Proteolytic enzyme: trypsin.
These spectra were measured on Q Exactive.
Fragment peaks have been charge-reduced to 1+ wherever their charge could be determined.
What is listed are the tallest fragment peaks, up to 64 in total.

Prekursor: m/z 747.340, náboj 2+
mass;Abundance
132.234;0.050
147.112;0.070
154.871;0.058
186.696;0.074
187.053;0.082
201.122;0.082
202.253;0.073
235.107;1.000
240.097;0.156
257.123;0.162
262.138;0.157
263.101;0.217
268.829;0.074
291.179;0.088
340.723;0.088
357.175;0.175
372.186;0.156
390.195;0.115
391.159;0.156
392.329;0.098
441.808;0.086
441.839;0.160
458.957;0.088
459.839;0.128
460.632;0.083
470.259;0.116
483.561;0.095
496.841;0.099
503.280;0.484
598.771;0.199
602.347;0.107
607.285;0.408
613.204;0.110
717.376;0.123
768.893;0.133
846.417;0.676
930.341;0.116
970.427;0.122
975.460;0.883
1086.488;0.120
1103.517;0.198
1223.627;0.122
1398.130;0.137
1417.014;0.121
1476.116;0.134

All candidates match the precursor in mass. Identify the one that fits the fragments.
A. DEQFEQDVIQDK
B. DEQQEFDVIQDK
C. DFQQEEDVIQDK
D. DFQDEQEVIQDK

C

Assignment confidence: high
Peak assignments:
* 147.112 = y1
* 235.107 = a2
* 257.123 = internal-QQ
* 262.138 = y2
* 263.101 = b2
* 357.175 = internal-IQD
* 372.186 = y3-H2O
* 390.195 = y3
* 391.159 = b3
* 503.280 = y4
* 602.347 = y5
* 607.285 = y10-H2O^2
* 717.376 = y6
* 846.417 = y7
* 975.460 = y8
* 1103.517 = y9